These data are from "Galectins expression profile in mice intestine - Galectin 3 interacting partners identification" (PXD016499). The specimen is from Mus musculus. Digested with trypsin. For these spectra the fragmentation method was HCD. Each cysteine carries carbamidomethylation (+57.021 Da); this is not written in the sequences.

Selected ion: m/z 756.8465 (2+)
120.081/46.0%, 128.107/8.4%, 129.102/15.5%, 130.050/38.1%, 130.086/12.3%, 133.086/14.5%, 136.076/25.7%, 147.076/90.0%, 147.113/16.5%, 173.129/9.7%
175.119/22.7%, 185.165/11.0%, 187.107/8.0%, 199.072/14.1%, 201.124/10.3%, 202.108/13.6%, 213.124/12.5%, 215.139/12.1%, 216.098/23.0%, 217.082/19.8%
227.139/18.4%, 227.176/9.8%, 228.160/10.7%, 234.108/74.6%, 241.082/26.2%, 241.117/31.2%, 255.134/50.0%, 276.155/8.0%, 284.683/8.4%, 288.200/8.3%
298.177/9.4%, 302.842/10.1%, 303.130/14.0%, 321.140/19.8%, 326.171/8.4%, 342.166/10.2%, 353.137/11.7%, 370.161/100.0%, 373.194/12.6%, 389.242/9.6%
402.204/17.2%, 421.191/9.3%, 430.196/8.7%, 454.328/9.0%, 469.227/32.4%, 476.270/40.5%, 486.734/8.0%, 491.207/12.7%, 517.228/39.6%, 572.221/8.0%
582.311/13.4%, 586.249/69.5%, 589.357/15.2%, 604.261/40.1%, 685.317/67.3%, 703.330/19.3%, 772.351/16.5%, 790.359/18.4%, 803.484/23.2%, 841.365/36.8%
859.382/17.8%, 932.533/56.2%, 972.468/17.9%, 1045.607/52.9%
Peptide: [+26.0157]-IDFDSVSSIMASSQ
Est. probability: 90%
Monoisotopic mass: 1511.6814 Da
Explained intensity: 49%
Backbone bonds with an ion: 9 of 13
Measured neutral mass: 1511.678 Da
Fragment matches: 147.076 [y1], 234.108 [y2], 321.140 [y3], 255.134 [b2], 402.204 [b3], 517.228 [b4], 604.261 [b5], 703.330 [b6], 790.359 [b7], 130.050 [y1-NH3], 216.098 [y2-H2O], 217.082 [y2-NH3], 303.130 [y3-H2O], 586.249 [b5-H2O], 685.317 [b6-H2O], 772.351 [b7-H2O], 859.382 [b8-H2O], 972.468 [b9-H2O], 227.139 [a2], 173.129 [internal-SI-CO], 187.107 [internal-SV], 201.124 [internal-SI], 120.081 [imm F]